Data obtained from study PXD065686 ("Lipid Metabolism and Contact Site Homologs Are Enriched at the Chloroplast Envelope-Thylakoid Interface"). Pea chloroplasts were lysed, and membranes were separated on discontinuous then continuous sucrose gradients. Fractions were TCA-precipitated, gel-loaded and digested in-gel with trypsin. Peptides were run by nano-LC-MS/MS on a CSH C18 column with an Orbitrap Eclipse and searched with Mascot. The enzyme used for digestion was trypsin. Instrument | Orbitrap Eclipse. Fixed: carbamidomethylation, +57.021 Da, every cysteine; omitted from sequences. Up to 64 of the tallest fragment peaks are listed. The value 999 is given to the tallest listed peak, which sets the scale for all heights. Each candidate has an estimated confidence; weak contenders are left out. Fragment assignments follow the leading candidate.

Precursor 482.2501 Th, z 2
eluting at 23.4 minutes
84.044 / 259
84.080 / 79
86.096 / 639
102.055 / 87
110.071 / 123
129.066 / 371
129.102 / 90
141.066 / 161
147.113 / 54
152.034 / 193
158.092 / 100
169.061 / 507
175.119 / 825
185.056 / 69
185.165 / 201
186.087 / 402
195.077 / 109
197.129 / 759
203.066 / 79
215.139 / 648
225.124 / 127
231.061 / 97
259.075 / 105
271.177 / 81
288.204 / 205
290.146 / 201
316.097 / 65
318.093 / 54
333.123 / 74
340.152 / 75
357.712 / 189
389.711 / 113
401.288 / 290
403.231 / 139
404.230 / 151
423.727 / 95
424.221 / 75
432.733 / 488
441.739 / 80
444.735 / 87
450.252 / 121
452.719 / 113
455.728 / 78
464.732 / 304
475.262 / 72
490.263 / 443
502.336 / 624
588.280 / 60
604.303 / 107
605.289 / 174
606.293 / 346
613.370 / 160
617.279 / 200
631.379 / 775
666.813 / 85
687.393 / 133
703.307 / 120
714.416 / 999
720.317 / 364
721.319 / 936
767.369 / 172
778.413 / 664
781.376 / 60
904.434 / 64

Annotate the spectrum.
y1 +R = 175.119, y2 +L = 288.204, y3 +L = 401.288, y4 +T = 502.336, y5 +E = 631.379, y6 +M(+15.99) = 778.413, y6 2+ = 389.711, b2 +GQ = 186.087, b3 +M(+15.99) = 333.123, y2-NH3 = 271.177, y5-H2O = 613.370, y6-CH4SO = 714.416, y6-CH4SO 2+ = 357.712, y7-H2O 2+ = 444.735, b2-NH3 = 169.061, b3-NH3 = 316.097, a2 = 158.092, precursor-CH4SO 2+ = 450.252, imm. E-H2O = 84.044, imm. L/I = 86.096, imm. E = 102.055

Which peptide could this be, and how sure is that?
GQM(+15.99)ETLLR
Confidence: 99%

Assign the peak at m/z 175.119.
The m/z 175.119 peak is y1, meaning the last residue (R), charge 1+.